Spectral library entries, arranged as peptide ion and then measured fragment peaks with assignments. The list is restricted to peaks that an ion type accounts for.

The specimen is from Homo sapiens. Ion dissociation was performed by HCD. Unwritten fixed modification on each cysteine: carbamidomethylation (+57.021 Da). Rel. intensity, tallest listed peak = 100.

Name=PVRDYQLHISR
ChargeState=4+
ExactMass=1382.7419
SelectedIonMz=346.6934
     Peak m/z    Height [%]    annotation
      429.570           100         y10^3
      375.235            87            y3
      110.072            76         Imm-H
      262.151            56            y2
      512.294            45            y4
      256.651            28          y4^2
      759.379            27            b6
      175.119            23            y1
      136.076            21         Imm-Y
      380.193            14          b6^2
      396.548            13          y9^3
      625.380            12            y5
      872.463            12            b7
      173.129            12 IS-28 internal
      234.632            12          b4^2
      371.203            10  VRD internal
      631.320             9            b5
      169.134             9            a2
      534.268             9 VRDY internal
      245.125             9         y2-17
      223.155             9 LH-28 internal
      197.128             7            b2
      458.754             7          y7^2
      844.470             7            a7
      251.150             7   LH internal
      201.124             7   IS internal
      357.226             6         y3-18
      313.194             6          y5^2
      368.713             6       y6-17^2
      468.256             6            b4
      342.439             5     prec-17^4
      158.092             5         y1-17
      563.259             4 RDYQ internal
      731.388             4            a6
      337.179             3          b8^3
END
Probability correct: 0.99